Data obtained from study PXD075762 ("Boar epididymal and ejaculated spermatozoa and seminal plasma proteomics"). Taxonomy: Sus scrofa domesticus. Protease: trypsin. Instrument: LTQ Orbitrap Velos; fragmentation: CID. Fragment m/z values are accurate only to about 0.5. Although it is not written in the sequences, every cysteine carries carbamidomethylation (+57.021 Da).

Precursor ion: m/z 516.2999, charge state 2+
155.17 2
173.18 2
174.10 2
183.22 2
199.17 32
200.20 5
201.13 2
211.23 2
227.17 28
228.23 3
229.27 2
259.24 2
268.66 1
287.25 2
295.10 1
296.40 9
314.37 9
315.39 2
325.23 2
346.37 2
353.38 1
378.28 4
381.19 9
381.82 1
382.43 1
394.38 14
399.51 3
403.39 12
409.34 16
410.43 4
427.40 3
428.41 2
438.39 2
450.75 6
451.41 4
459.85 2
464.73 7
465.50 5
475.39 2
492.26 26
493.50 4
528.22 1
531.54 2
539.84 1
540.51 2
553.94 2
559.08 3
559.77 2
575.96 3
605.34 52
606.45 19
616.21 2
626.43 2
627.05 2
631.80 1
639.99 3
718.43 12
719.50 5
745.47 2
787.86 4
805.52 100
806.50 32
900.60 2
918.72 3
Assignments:
mz,ion
199.17,a2+
227.17,b2+
314.37,b3+
378.28,y3+
394.38,y7-H2O++
403.39,y7++
409.34,b4-H2O+
410.43,b4-H2O+ 13C
427.40,b4+
492.26,y4+
540.51,b5+
605.34,y5+
606.45,y5+ 13C
718.43,y6+
719.50,y6+ 13C
805.52,y7+
806.50,y7+ 13C
Sequence: LLSIINCAK - 0.99
Modifications: only the fixed ones | Precursor error: +0.7 ppm | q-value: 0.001 | From protein: Lysozyme like 6 (LYZL6, A0A8D0MBH6) | Cleavage: one end was not made by the enzyme | Stretches of unproven order: C7-K9